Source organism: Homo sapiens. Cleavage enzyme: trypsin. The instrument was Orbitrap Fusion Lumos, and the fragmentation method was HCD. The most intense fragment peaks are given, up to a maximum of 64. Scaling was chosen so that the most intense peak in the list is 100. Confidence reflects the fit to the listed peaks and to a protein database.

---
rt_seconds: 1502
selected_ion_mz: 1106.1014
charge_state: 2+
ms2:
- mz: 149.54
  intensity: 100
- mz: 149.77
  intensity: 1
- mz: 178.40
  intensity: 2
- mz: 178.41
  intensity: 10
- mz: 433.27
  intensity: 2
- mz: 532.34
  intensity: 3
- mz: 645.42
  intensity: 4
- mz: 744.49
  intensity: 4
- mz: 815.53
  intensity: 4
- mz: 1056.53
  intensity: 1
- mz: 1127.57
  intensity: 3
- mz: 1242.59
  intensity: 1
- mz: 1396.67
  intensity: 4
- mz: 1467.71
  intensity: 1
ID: [TMTpro]-QVLVAPGN[Deamidated]AGTAC[Carbamidomethyl]SEK[TMTpro]
Certainty: confident, 98%
Could also be: none found
Formula: C82[13C]14H161N21[15N]4O31S
Intensity explained: 19%
Backbone bonds with an ion: 8 of 15
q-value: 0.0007
Precursor neutral mass: 2210.188 Da
Stretches of unproven order: P6-G7, G10-K16
Fragment matches: 433.27: b1+, 532.34: b2+, 645.42: b3+, 744.49: b4+, 815.53: b5+, 1056.53: y7+, 1127.57: y8+, 1242.59: y9+, 1396.67: y11+, 1467.71: y12+